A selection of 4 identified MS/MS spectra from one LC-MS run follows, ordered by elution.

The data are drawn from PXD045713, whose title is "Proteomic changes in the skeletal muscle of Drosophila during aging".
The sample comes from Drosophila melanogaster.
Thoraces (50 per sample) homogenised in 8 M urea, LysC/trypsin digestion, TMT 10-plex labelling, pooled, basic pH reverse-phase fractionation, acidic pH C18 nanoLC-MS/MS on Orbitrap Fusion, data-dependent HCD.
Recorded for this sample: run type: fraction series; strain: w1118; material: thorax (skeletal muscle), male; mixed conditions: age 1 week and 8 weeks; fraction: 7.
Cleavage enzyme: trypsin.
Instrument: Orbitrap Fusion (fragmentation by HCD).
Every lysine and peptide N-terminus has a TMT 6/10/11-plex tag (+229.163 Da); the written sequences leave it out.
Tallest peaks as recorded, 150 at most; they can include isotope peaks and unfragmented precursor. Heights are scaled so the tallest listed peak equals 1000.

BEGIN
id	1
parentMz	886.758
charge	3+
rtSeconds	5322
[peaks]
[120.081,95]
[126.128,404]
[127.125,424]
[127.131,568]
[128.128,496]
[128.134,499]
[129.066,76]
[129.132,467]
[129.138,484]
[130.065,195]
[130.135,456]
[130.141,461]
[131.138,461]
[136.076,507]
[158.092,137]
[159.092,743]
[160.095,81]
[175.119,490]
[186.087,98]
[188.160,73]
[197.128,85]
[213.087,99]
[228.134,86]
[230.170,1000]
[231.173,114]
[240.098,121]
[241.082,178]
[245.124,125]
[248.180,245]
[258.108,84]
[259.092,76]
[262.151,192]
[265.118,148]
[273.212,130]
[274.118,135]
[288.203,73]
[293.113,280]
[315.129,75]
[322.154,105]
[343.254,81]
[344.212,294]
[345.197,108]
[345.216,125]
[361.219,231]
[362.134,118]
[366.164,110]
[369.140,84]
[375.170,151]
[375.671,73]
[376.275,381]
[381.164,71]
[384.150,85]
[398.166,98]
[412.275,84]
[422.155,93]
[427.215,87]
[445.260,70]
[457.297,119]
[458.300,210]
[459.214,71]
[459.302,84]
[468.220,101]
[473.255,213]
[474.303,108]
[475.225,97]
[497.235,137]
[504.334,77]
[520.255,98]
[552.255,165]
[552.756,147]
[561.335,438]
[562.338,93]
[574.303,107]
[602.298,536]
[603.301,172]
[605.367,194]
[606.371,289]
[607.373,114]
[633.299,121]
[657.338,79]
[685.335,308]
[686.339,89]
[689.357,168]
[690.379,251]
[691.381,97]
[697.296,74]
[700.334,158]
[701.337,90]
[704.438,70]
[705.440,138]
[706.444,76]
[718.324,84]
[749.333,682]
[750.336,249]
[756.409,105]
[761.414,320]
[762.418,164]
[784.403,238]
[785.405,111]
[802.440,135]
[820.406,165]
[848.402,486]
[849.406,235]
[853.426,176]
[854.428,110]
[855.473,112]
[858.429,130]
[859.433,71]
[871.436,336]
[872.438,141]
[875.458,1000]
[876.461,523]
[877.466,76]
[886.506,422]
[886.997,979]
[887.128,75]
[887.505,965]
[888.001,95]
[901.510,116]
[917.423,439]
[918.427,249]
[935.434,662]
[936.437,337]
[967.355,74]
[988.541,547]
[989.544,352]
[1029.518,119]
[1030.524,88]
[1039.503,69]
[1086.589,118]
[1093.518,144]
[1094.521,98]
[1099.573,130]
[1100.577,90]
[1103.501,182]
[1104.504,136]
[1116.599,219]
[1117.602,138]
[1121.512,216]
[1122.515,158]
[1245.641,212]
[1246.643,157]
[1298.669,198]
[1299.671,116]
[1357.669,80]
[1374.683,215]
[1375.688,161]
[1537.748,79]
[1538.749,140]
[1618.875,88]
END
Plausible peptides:
1) NEEM(+15.99)VSWYEEQINAESIVSR, confident, 99%
Chemical formula: C111[13C]4H177N28[15N]O41S; Intensity explained: 70%; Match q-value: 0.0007; Organism: Drosophila melanogaster
Interpreted peaks: 126.128 tag reporter, 127.125 tag reporter, 127.131 tag reporter, 128.128 tag reporter, 128.134 tag reporter, 129.132 tag reporter, 129.138 tag reporter, 130.135 tag reporter, 130.141 tag reporter, 131.138 tag reporter, 136.076 immonium Y, 158.092 y(1)-NH3+, 159.092 immonium W, 160.095 immonium W 13C, 175.119 y(1)+, 186.087 int(NA), 228.134 int(IN), 230.170 cleaved tag, 231.173 cleaved tag 13C, 240.098 int(EQ-H2O), 241.082 int(EE-H2O), 245.124 y(2)-NH3+, 258.108 int(EQ), 259.092 int(EE), 262.151 y(2)+, 265.118 int(YE-CO), 274.118 int(SW), 293.113 int(YE), 315.129 int(NAE), 344.212 b(1)+, 345.216 b(1)+ 13C, 361.219 y(3)+, 422.155 int(YEE), 445.260 a(2)+, 473.255 b(2)+, 474.303 y(4)+, 561.335 y(5)+, 562.338 y(5)+ 13C, 574.303 a(3)+, 602.298 b(3)+, 603.301 b(3)+ 13C, 685.335 b(4)-CH4SO+, 686.339 b(4)-CH4SO+ 13C, 690.379 y(6)+, 691.381 y(6)+ 13C, 749.333 b(4)+, 750.336 b(4)+ 13C, 761.414 y(7)+, 762.418 y(7)+ 13C, 784.403 b(5)-CH4SO+, 785.405 b(5)-CH4SO+ 13C, 820.406 a(5)+, 848.402 b(5)+, 849.406 b(5)+ 13C, 858.429 y(8)-NH3+, 859.433 y(8)-NH3+ 13C, 871.436 b(6)-CH4SO+, 872.438 b(6)-CH4SO+ 13C, 875.458 y(8)+, 876.461 y(8)+ 13C, 877.466 y(8)+ 13C2, 917.423 b(6)-H2O+, 918.427 b(6)-H2O+ 13C, 935.434 b(6)+, 936.437 b(6)+ 13C, 988.541 y(9)+, 989.544 y(9)+ 13C, 1093.518 a(7)+, 1094.521 a(7)+ 13C, 1099.573 y(10)-NH3+, 1100.577 y(10)-NH3+ 13C, 1103.501 b(7)-H2O+, 1104.504 b(7)-H2O+ 13C, 1116.599 y(10)+, 1117.602 y(10)+ 13C, 1121.512 b(7)+, 1122.515 b(7)+ 13C, 1245.641 y(11)+, 1246.643 y(11)+ 13C, 1357.669 y(12)-NH3+, 1374.683 y(12)+, 1375.688 y(12)+ 13C, 1537.748 y(13)+, 1538.749 y(13)+ 13C

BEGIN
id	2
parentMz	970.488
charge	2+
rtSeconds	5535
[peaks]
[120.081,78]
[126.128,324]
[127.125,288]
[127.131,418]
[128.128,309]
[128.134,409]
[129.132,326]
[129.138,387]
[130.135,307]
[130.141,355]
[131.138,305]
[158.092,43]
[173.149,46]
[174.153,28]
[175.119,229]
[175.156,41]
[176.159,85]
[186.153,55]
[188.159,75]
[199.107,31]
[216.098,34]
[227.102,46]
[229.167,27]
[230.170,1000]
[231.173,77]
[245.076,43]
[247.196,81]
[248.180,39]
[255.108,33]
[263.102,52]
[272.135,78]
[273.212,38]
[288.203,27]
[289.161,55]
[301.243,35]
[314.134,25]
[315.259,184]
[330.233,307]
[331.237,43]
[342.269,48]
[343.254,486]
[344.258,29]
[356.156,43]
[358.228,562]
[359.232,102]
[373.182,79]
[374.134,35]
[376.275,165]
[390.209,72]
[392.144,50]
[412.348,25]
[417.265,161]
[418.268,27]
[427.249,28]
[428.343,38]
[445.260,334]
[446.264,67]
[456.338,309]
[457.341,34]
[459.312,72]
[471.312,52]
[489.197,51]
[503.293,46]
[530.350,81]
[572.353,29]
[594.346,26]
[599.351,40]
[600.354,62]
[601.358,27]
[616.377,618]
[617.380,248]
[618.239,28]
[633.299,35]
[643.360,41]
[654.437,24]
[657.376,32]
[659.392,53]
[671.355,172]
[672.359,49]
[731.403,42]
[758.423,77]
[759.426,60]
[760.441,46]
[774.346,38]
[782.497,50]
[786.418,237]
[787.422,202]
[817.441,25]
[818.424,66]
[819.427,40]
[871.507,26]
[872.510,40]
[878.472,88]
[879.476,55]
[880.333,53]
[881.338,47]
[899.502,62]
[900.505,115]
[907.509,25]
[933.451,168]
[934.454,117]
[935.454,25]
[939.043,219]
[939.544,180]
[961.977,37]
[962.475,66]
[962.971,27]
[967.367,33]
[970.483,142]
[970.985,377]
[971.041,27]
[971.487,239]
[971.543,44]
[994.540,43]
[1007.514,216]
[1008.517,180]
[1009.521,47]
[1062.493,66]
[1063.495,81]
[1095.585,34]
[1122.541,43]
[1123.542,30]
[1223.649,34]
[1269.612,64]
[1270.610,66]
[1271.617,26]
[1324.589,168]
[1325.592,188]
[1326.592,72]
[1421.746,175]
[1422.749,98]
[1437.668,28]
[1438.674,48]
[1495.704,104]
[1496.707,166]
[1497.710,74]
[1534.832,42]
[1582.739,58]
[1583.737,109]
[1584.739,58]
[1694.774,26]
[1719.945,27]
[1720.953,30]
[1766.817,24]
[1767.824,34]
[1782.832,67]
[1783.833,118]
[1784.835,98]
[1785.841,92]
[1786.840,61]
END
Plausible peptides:
1) QSPEFDEFDLITNR, confident, 99%
Chemical formula: C83[13C]4H131N20[15N]O29; Intensity explained: 65%; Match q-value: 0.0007; Organism: Drosophila melanogaster
Interpreted peaks: 120.081 immonium F, 126.128 tag reporter, 127.125 tag reporter, 127.131 tag reporter, 128.128 tag reporter, 128.134 tag reporter, 129.132 tag reporter, 129.138 tag reporter, 130.135 tag reporter, 130.141 tag reporter, 131.138 tag reporter, 158.092 y(1)-NH3+, 175.119 y(1)+, 230.170 cleaved tag, 231.173 cleaved tag 13C, 272.135 y(2)-NH3+, 289.161 y(2)+, 314.134 int(SPE), 330.233 a(1)+, 331.237 a(1)+ 13C, 358.228 b(1)+, 359.232 b(1)+ 13C, 373.182 y(3)-NH3+, 374.134 int(EFD-H2O), 390.209 y(3)+, 392.144 int(EFD), 417.265 a(2)+, 418.268 a(2)+ 13C, 427.249 b(2)-H2O+, 445.260 b(2)+, 446.264 b(2)+ 13C, 489.197 int(PEFD), 503.293 y(4)+, 599.351 y(5)-NH3+, 616.377 y(5)+, 617.380 y(5)+ 13C, 618.239 int(PEFDE), 643.360 a(4)+, 671.355 b(4)+, 672.359 b(4)+ 13C, 731.403 y(6)+, 818.424 b(5)+, 819.427 b(5)+ 13C, 878.472 y(7)+, 879.476 y(7)+ 13C, 933.451 b(6)+, 934.454 b(6)+ 13C, 935.454 b(6)+ 13C2, 961.977 prec-NH3++, 962.475 prec-NH3++ 13C, 962.971 prec-NH3++ 13C2, 970.483 prec++, 1007.514 y(8)+, 1008.517 y(8)+ 13C, 1009.521 y(8)+ 13C2, 1062.493 b(7)+, 1063.495 b(7)+ 13C, 1122.541 y(9)+, 1123.542 y(9)+ 13C, 1269.612 y(10)+, 1270.610 y(10)+ 13C, 1271.617 y(10)+ 13C2, 1324.589 b(9)+, 1325.592 b(9)+ 13C, 1326.592 b(9)+ 13C2, 1437.668 b(10)+, 1438.674 b(10)+ 13C, 1495.704 y(12)+, 1496.707 y(12)+ 13C, 1497.710 y(12)+ 13C2, 1582.739 y(13)+, 1583.737 y(13)+ 13C, 1584.739 y(13)+ 13C2

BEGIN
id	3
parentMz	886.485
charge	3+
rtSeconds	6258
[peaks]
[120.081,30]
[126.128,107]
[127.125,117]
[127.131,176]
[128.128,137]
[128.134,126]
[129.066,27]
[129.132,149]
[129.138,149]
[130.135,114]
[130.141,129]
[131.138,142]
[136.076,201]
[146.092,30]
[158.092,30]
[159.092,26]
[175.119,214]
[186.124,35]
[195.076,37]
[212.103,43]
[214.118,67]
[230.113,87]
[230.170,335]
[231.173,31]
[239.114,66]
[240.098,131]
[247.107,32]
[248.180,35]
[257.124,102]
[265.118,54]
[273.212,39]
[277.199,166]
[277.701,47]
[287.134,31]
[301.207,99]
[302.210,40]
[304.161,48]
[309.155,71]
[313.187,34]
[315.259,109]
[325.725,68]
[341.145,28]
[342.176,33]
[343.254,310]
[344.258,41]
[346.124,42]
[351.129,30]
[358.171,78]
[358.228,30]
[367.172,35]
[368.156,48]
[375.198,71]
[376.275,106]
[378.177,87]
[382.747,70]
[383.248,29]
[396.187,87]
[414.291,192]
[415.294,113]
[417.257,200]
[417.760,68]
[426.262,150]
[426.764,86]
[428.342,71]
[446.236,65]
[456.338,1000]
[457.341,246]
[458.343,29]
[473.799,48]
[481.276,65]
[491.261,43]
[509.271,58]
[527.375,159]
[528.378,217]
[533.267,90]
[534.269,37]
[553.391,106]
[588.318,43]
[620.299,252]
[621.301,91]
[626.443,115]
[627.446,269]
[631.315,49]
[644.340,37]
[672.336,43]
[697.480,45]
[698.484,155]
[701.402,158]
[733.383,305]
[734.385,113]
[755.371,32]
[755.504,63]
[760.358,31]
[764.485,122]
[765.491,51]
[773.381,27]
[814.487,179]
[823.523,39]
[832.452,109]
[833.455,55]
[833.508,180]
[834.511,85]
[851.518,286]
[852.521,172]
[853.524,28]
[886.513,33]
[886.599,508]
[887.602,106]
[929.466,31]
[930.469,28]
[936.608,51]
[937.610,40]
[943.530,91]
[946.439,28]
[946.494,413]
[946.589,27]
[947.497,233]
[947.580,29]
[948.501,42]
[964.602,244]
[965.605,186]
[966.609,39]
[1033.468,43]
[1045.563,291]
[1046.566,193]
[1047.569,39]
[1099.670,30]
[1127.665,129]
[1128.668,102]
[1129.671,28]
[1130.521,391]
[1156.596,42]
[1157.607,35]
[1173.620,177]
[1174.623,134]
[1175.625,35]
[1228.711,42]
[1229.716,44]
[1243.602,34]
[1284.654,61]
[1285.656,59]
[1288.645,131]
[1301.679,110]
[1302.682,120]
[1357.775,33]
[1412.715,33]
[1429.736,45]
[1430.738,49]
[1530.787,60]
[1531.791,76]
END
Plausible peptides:
1) LLPPNSLYTQQQVNVLSSAAER, confident, 99%
Chemical formula: C114[13C]4H194N31[15N]O37; Intensity explained: 66%; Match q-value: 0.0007; Organism: Drosophila melanogaster
Interpreted peaks: 126.128 tag reporter, 127.125 tag reporter, 127.131 tag reporter, 128.128 tag reporter, 128.134 tag reporter, 129.132 tag reporter, 129.138 tag reporter, 130.135 tag reporter, 130.141 tag reporter, 131.138 tag reporter, 136.076 immonium Y, 158.092 y(1)-NH3+, 175.119 y(1)+, 186.124 int(VN-CO), 212.103 int(PN), 214.118 int(VN), 230.113 int(TQ), 230.170 cleaved tag, 231.173 cleaved tag 13C, 247.107 int(YT-H2O), 257.124 int(QQ), 265.118 int(YT), 287.134 y(2)-NH3+, 304.161 y(2)+, 309.155 int(PPN), 313.187 int(VNV), 315.259 a(1)+, 342.176 int(QVN), 343.254 b(1)+, 344.258 b(1)+ 13C, 358.171 y(3)-NH3+, 375.198 y(3)+, 396.187 int(PPNS), 428.342 a(2)+, 446.236 y(4)+, 456.338 b(2)+, 457.341 b(2)+ 13C, 458.343 b(2)+ 13C2, 509.271 int(PPNSL), 533.267 y(5)+, 534.269 y(5)+ 13C, 553.391 b(3)+, 620.299 y(6)+, 621.301 y(6)+ 13C, 672.336 int(PPNSLY), 733.383 y(7)+, 734.385 y(7)+ 13C, 764.485 b(5)+, 765.491 b(5)+ 13C, 823.523 a(6)+, 832.452 y(8)+, 833.455 y(8)+ 13C, 833.508 b(6)-H2O+, 834.511 b(6)-H2O+ 13C, 851.518 b(6)+, 852.521 b(6)+ 13C, 853.524 b(6)+ 13C2, 929.466 y(9)-NH3+, 930.469 y(9)-NH3+ 13C, 936.608 a(7)+, 937.610 a(7)+ 13C, 946.494 y(9)+, 946.589 b(7)-H2O+, 947.497 y(9)+ 13C, 947.580 b(7)-NH3+, 948.501 y(9)+ 13C2, 964.602 b(7)+, 965.605 b(7)+ 13C, 966.609 b(7)+ 13C2, 1045.563 y(10)+, 1046.566 y(10)+ 13C, 1047.569 y(10)+ 13C2, 1099.670 a(8)+, 1127.665 b(8)+, 1128.668 b(8)+ 13C, 1129.671 b(8)+ 13C2, 1156.596 y(11)-NH3+, 1157.607 y(11)-NH3+ 13C, 1173.620 y(11)+, 1174.623 y(11)+ 13C, 1175.625 y(11)+ 13C2, 1228.711 b(9)+, 1229.716 b(9)+ 13C, 1284.654 y(12)-NH3+, 1285.656 y(12)-NH3+ 13C, 1301.679 y(12)+, 1302.682 y(12)+ 13C, 1412.715 y(13)-NH3+, 1429.736 y(13)+, 1430.738 y(13)+ 13C, 1530.787 y(14)+, 1531.791 y(14)+ 13C

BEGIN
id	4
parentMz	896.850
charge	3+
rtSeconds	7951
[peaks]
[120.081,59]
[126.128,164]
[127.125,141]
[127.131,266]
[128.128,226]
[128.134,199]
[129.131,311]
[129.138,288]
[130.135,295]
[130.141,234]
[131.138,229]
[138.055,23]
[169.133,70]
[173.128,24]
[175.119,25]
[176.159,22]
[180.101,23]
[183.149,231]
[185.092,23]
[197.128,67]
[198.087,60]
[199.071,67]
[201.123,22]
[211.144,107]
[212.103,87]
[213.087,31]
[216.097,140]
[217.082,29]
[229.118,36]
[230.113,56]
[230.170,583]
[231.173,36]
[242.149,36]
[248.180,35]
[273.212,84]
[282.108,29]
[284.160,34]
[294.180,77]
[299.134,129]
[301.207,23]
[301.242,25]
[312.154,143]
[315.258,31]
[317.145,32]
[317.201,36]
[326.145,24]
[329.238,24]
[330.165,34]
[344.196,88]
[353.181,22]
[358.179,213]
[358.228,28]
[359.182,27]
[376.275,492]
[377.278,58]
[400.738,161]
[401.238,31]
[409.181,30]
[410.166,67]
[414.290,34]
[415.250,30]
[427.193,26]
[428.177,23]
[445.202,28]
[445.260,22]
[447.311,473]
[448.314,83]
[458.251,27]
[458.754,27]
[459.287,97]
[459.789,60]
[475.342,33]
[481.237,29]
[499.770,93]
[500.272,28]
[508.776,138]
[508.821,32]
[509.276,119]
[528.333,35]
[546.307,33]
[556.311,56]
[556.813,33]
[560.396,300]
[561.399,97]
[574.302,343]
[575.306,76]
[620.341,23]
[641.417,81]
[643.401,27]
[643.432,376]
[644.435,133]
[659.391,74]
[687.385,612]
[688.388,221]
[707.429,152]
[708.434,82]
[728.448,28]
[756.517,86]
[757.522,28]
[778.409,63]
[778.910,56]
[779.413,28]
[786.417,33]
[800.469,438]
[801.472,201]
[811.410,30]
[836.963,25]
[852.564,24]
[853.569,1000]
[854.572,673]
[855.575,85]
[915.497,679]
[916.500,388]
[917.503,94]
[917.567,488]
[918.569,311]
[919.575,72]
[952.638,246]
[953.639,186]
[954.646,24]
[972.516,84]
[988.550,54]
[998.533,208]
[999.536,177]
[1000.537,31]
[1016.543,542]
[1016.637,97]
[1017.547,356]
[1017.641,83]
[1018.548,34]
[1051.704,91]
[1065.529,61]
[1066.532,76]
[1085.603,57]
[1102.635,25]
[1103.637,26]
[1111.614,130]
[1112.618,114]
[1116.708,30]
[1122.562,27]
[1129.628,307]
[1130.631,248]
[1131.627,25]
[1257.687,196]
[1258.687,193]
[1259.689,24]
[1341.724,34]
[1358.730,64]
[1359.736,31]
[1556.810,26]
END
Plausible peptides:
1) SQELLDTLQTNTVVPIM(+15.99)LAK, confident, 99%
Chemical formula: C113[13C]8H208N26[15N]2O37S; Intensity explained: 86%; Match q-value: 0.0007; Organism: Drosophila melanogaster
Interpreted peaks: 126.128 tag reporter, 127.125 tag reporter, 127.131 tag reporter, 128.128 tag reporter, 128.134 tag reporter, 129.131 tag reporter, 129.138 tag reporter, 130.135 tag reporter, 130.141 tag reporter, 131.138 tag reporter, 169.133 int(VP-CO), 173.128 int(TV-CO), 183.149 int(PI-CO), 197.128 int(VP), 198.087 int(TN-H2O), 199.071 int(DT-H2O), 201.123 int(TV), 211.144 int(PI), 212.103 int(QT-H2O), 216.097 int(TN), 217.082 int(DT), 229.118 int(LD), 230.113 int(QT), 230.170 cleaved tag, 231.173 cleaved tag 13C, 242.149 int(LQ), 299.134 int(TNT-H2O), 312.154 int(LDT-H2O), 317.145 int(TNT), 317.201 b(1)+, 330.165 int(LDT), 358.179 int(PIM(+15.99)), 359.182 int(PIM(+15.99)) 13C, 376.275 y(1)+, 377.278 y(1)+ 13C, 445.202 int(QTNT), 445.260 b(2)+, 447.311 y(2)+, 448.314 y(2)+ 13C, 459.287 y(6)++, 459.789 y(6)++ 13C, 508.821 y(7)++, 546.307 a(3)+, 560.396 y(3)+, 561.399 y(3)+ 13C, 574.302 b(3)+, 575.306 b(3)+ 13C, 643.432 y(4)-CH4SO+, 644.435 y(4)-CH4SO+ 13C, 659.391 a(4)+, 687.385 b(4)+, 688.388 b(4)+ 13C, 707.429 y(4)+, 708.434 y(4)+ 13C, 756.517 y(5)-CH4SO+, 757.522 y(5)-CH4SO+ 13C, 800.469 b(5)+, 801.472 b(5)+ 13C, 853.569 y(6)-CH4SO+, 854.572 y(6)-CH4SO+ 13C, 855.575 y(6)-CH4SO+ 13C2, 915.497 b(6)+, 916.500 b(6)+ 13C, 917.503 b(6)+ 13C2, 917.567 y(6)+, 918.569 y(6)+ 13C, 919.575 y(6)+ 13C2, 952.638 y(7)-CH4SO+, 953.639 y(7)-CH4SO+ 13C, 954.646 y(7)-CH4SO+ 13C2, 988.550 a(7)+, 998.533 b(7)-H2O+, 999.536 b(7)-H2O+ 13C, 1000.537 b(7)-H2O+ 13C2, 1016.543 b(7)+, 1016.637 y(7)+, 1017.547 b(7)+ 13C, 1017.641 y(7)+ 13C, 1018.548 b(7)+ 13C2, 1051.704 y(8)-CH4SO+, 1111.614 b(8)-H2O+, 1112.618 b(8)-H2O+ 13C, 1129.628 b(8)+, 1130.631 b(8)+ 13C, 1131.627 b(8)+ 13C2, 1257.687 b(9)+, 1258.687 b(9)+ 13C, 1259.689 b(9)+ 13C2, 1358.730 b(10)+, 1359.736 b(10)+ 13C, 1556.810 b(12)-NH3+